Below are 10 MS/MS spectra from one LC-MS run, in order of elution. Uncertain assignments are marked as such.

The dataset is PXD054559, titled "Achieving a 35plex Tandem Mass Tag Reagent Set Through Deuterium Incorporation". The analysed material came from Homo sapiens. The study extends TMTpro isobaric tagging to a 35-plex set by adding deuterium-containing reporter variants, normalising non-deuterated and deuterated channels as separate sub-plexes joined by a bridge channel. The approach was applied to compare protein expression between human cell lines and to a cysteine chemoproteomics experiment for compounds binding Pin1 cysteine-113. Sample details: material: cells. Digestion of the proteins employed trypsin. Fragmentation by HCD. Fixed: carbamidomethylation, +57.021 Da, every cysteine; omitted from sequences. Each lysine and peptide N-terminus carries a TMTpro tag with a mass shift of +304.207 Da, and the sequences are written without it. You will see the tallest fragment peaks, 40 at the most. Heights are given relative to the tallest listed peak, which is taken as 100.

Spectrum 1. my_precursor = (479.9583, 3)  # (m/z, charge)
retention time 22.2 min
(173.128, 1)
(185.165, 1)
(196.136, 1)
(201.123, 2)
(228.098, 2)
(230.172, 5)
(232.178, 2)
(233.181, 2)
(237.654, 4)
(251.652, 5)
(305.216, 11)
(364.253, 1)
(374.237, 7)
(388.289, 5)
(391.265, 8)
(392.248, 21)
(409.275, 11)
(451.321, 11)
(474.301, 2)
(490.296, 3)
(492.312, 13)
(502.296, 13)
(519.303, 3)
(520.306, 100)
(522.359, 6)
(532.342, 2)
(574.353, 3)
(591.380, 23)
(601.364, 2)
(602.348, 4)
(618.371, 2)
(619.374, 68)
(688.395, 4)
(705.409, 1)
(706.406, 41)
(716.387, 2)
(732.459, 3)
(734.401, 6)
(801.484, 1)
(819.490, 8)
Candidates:
#1 SQVISN[Ammonia-loss]AK	0.60
Precursor neutral mass: 1436.853 Da
Ions assigned:
mz,ion
173.128,int IS-CO
201.123,int IS
305.216,intact tag
364.253,a1
392.248,b1
451.321,y1
492.312,a2
502.296,b2-H2O
520.306,b2
522.359,y2
591.380,a3
601.364,b3-H2O
602.348,b3-NH3
619.374,b3
688.395,y4-H2O
706.406,y4
732.459,b4
801.484,b5-H2O
819.490,b5

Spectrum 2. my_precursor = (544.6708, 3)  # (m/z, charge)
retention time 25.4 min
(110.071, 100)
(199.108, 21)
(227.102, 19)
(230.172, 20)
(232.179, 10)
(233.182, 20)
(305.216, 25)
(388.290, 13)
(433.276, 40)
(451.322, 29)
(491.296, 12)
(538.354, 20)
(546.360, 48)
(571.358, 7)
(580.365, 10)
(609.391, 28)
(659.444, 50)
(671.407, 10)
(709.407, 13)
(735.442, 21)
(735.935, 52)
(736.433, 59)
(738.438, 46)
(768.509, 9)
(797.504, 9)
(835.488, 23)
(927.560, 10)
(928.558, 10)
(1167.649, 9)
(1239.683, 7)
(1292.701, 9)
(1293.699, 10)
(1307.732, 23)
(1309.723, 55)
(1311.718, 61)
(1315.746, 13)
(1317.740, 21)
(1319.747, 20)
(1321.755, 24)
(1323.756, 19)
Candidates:
#1 QILHPEASK at M+1	0.90
Calculated monoisotopic mass: 1629.9699 Da
Explained intensity: 41%
From protein: Epithelial splicing regulatory protein 1 (ESRP1, Q6NXG1)
Precursor neutral mass: 1630.991 Da (M+1 peak)
Residues the ladder does not order: none
Ions assigned:
mz,ion
110.071,immonium H
305.216,intact tag
433.276,b1
451.322,y1
538.354,y2
546.360,b2
609.391,y3
659.444,b3
738.438,y4
835.488,y5

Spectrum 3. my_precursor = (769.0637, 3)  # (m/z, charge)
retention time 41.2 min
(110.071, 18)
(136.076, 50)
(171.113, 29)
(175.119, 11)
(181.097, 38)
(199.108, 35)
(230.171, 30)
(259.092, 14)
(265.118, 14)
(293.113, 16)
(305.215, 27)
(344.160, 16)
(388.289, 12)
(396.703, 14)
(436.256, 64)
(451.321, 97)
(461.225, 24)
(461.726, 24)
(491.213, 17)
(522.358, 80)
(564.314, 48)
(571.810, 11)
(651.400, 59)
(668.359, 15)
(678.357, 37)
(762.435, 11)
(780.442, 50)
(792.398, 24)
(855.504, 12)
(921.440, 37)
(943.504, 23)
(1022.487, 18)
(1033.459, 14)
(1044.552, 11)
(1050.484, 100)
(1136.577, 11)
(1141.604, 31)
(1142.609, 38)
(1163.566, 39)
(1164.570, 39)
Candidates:
#1 MQNNEELPTYEEAK at M+1	0.99
Calculated monoisotopic mass: 2303.1601 Da
Explained intensity: 84%
From protein: Angiomotin (AMOT, Q4VCS5)
Precursor neutral mass: 2304.169 Da (M+1 peak)
Residues the ladder does not order: none
Ions assigned:
mz,ion
136.076,immonium Y
171.113,int PT-CO
181.097,int PT-H2O
199.108,int PT
259.092,int EE
265.118,int TY
293.113,int YE
305.215,intact tag
436.256,b1
451.321,y1
491.213,int PTYE
522.358,y2
564.314,b2
651.400,y3
678.357,b3
762.435,y4-H2O
780.442,y4
792.398,b4
921.440,b5
943.504,y5
1022.487,a6
1033.459,b6-NH3
1044.552,y6
1050.484,b6
1141.604,y7
1142.609,y7 M+1
1163.566,b7
1164.570,b7 M+1

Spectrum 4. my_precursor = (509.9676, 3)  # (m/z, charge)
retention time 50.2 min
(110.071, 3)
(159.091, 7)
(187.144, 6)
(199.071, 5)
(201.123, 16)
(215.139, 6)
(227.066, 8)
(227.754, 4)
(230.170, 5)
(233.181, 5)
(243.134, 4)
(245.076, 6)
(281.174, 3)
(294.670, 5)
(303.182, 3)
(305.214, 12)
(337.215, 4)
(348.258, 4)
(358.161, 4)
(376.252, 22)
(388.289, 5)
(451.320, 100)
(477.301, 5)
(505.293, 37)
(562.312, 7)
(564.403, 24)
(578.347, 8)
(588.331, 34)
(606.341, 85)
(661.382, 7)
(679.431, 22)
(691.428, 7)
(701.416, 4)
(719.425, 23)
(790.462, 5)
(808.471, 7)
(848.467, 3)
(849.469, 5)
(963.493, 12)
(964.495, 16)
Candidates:
#1 AETLEDLK at M+1	0.99
Calculated monoisotopic mass: 1525.8849 Da
Explained intensity: 86%
From protein: Dynamin-binding protein (DNMBP, Q6XZF7)
Precursor neutral mass: 1526.881 Da (M+1 peak)
Residues the ladder does not order: none
Ions assigned:
mz,ion
187.144,int TL-CO
215.139,int TL
227.066,int ED-H2O
243.134,int LE
245.076,int ED
305.214,intact tag
348.258,a1
358.161,int LED
376.252,b1
451.320,y1
477.301,a2
505.293,b2
564.403,y2
578.347,a3
588.331,b3-H2O
606.341,b3
679.431,y3
691.428,a4
701.416,b4-H2O
719.425,b4
790.462,y4-H2O
808.471,y4
848.467,b5
849.469,b5 M+1
963.493,b6
964.495,b6 M+1

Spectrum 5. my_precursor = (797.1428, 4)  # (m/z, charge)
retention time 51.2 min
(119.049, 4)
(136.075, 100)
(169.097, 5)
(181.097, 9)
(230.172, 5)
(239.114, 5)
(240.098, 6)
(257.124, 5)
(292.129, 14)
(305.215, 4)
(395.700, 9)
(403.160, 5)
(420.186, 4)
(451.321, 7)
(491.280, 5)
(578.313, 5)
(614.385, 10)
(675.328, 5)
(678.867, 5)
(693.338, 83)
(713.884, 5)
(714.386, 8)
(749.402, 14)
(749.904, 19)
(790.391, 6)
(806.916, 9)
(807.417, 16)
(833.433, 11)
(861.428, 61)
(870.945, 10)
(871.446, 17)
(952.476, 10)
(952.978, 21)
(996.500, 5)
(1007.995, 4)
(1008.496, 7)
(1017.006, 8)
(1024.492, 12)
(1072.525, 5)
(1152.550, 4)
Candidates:
#1 GESDPAYQQYQDAANNLREDYK at M+2	0.85
#2 GESDPAYQQYQ[Deamidated]DAANNLREDYK at M+1	0.05
Calculated monoisotopic mass: 3182.5402 Da
Explained intensity: 89%
From protein: Protein disulfide-isomerase A4 (PDIA4, P13667)
Precursor neutral mass: 3184.542 Da (M+2 peak)
Residues the ladder does not order: G1-E2, A14-D20
Ions assigned for the leading candidate:
mz,ion
136.075,immonium Y
169.097,int PA
257.124,int QQ
292.129,int YQ
305.215,intact tag
420.186,int YQQ
451.321,y1
491.280,b2
578.313,b3
614.385,y2
675.328,b4-H2O
693.338,b4
713.884,y9²⁺
714.386,y9²⁺ M+1
749.402,y10²⁺
749.904,y10²⁺ M+1
790.391,b5
806.916,y11²⁺
807.417,y11²⁺ M+1
833.433,a6
861.428,b6
870.945,y12²⁺
871.446,y12²⁺ M+1
952.476,y13²⁺
952.978,y13²⁺ M+1
996.500,a7
1007.995,y14-NH3²⁺
1008.496,y14-NH3²⁺ M+1
1024.492,b7
1152.550,b8

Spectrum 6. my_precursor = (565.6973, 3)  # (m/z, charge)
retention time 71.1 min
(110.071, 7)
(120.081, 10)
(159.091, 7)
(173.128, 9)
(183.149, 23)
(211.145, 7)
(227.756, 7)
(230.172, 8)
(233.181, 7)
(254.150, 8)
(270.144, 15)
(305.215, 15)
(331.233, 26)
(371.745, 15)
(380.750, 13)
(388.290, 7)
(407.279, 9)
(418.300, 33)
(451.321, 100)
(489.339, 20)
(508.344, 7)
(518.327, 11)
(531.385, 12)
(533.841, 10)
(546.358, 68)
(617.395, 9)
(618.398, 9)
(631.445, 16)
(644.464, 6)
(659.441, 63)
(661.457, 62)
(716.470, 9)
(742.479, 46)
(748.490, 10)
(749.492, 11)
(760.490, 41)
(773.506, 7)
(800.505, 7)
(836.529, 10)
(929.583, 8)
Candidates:
#1 LAGLTVSSPLK at M+1	0.99
Calculated monoisotopic mass: 1693.0635 Da
Explained intensity: 72%
From protein: Protein phosphatase Slingshot homolog 1 (SSH1, Q8WYL5)
Precursor neutral mass: 1694.070 Da (M+1 peak)
Residues the ladder does not order: V6-S7, P9-L10
Ions assigned:
mz,ion
183.149,int PL-CO
211.145,int PL
305.215,intact tag
331.233,y3²⁺
418.300,b1
451.321,y1
489.339,b2
518.327,y7²⁺
546.358,b3
631.445,a4
659.441,b4
661.457,y3
742.479,b5-H2O
748.490,y4
749.492,y4 M+1
760.490,b5

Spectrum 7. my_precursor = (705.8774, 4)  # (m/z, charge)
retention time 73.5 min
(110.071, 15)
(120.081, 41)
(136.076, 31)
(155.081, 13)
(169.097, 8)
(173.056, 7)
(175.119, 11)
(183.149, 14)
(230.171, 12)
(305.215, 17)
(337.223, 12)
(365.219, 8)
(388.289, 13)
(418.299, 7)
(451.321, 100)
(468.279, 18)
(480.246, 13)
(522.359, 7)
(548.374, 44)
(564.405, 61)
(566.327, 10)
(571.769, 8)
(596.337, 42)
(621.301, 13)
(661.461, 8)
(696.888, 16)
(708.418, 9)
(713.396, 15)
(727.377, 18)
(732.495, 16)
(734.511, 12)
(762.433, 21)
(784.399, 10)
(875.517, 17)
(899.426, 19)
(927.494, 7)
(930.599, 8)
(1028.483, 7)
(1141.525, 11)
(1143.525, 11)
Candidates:
#1 YQMGDQNVYPGPIDNSGLLK at M+3	0.85
Calculated monoisotopic mass: 2816.4664 Da
Explained intensity: 52%
From protein: Ubiquitin carboxyl-terminal hydrolase 15 (USP15, Q9Y4E8)
Precursor neutral mass: 2819.480 Da (M+3 peak)
Residues the ladder does not order: Q6-N7, V8-S16, G17-L18
Ions assigned:
mz,ion
136.076,immonium Y
155.081,int PG
173.056,int GD
305.215,intact tag
365.219,int PGPI
451.321,y1
468.279,b1
480.246,int PGPID
564.405,y2
596.337,b2
727.377,b3
734.511,y4
784.399,b4
899.426,b5
1141.525,b7

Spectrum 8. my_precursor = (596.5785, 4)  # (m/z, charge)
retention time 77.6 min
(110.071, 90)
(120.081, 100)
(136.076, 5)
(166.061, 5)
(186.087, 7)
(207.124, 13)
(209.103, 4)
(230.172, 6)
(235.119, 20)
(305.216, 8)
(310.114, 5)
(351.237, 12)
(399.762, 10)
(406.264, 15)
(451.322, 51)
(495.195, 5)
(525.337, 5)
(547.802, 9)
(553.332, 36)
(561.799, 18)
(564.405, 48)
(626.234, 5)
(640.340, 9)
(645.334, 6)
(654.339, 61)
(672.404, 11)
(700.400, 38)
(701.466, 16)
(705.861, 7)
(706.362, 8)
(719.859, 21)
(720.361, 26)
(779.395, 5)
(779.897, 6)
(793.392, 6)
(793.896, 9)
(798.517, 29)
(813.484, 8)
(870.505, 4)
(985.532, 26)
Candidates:
#1 TFFIGDHANMFPHLK	0.99
Calculated monoisotopic mass: 2382.2804 Da
Explained intensity: 91%
From protein: UDP-N-acetylglucosamine--peptide N-acetylglucosaminyltransferase 110 kDa subunit (OGT, O15294)
Precursor neutral mass: 2382.285 Da
Cleavage: one end was not made by the enzyme
Residues the ladder does not order: A8-N9
Ions assigned:
mz,ion
110.071,immonium H
120.081,immonium F
186.087,int AN
207.124,int PH-CO
209.103,int HA
235.119,int PH
305.216,intact tag
310.114,int GDH
351.237,y3²⁺
399.762,y4²⁺
406.264,b1
451.322,y1
525.337,a2
553.332,b2
561.799,b7²⁺
564.405,y2
645.334,b9-H2O²⁺
654.339,b9²⁺
672.404,a3
700.400,b3
701.466,y3
719.859,b10²⁺
720.361,b10²⁺ M+1
793.392,b11²⁺
793.896,b11²⁺ M+1
798.517,y4
813.484,b4
870.505,b5
985.532,b6

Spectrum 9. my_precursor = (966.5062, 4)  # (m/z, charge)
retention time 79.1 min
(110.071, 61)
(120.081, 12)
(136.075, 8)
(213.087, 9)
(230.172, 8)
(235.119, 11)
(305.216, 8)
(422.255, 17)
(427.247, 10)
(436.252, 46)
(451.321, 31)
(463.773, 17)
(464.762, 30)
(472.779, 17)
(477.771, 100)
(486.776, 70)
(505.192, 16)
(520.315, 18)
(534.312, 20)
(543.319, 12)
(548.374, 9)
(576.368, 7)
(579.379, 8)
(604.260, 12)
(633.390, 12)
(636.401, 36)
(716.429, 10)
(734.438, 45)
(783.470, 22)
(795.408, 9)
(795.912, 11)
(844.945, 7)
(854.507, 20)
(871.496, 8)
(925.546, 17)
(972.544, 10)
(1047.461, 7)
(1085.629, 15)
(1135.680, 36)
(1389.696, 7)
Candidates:
#1 TGLGTHTIPDYEVLSNEPHETMPIAAFGQK at M+1	0.90
#2 TGLGTHTIPDYEVLSN[Deamidated]EPHETMPIAAFGQK	0.05
Calculated monoisotopic mass: 3860.9904 Da
Explained intensity: 85%
From protein: Protein lin-9 homolog (LIN9, Q5TKA1)
Precursor neutral mass: 3861.996 Da (M+1 peak)
Residues the ladder does not order: T1-L3, P9-E12, L14-M22, P23-I24
Ions assigned for the leading candidate:
mz,ion
110.071,immonium H
120.081,immonium F
136.075,immonium Y
213.087,int PD
235.119,int PH
305.216,intact tag
427.247,b6-H2O²⁺
436.252,b6²⁺
451.321,y1
477.771,b7-H2O²⁺
486.776,b7²⁺
505.192,int PDYE
534.312,b8-H2O²⁺
543.319,b8²⁺
548.374,a3
576.368,b3
579.379,y2
604.260,int PDYEV
633.390,b4
636.401,y3
716.429,b5-H2O
734.438,b5
783.470,y4
795.408,b12²⁺
795.912,b12²⁺ M+1
844.945,b13²⁺
854.507,y5
871.496,b6
925.546,y6
972.544,b7
1085.629,b8
1135.680,y8

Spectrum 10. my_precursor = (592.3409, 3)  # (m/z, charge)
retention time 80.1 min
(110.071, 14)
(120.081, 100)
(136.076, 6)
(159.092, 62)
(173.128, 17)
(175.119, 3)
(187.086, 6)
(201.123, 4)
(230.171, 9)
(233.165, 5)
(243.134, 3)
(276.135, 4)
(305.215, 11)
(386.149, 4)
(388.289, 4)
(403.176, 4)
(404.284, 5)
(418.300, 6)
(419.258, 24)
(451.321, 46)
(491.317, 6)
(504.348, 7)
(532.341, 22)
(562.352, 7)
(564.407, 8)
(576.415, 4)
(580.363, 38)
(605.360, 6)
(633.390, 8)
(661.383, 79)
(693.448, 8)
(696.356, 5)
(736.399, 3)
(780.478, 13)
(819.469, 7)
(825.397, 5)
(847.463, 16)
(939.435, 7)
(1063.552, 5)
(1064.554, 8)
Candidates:
#1 NIEWFSIEK at M+1	0.99
Calculated monoisotopic mass: 1772.9958 Da
Explained intensity: 81%
From protein: m7GpppN-mRNA hydrolase (DCP2, Q8IU60)
Precursor neutral mass: 1774.001 Da (M+1 peak)
Residues the ladder does not order: none
Ions assigned:
mz,ion
120.081,immonium F
159.092,immonium W
173.128,int SI-CO
201.123,int SI
243.134,int IE
305.215,intact tag
419.258,b1
451.321,y1
504.348,a2
532.341,b2
562.352,y2-H2O
580.363,y2
633.390,a3
661.383,b3
693.448,y3
780.478,y4
819.469,a4
847.463,b4
1063.552,b6-H2O
1064.554,b6-H2O M+1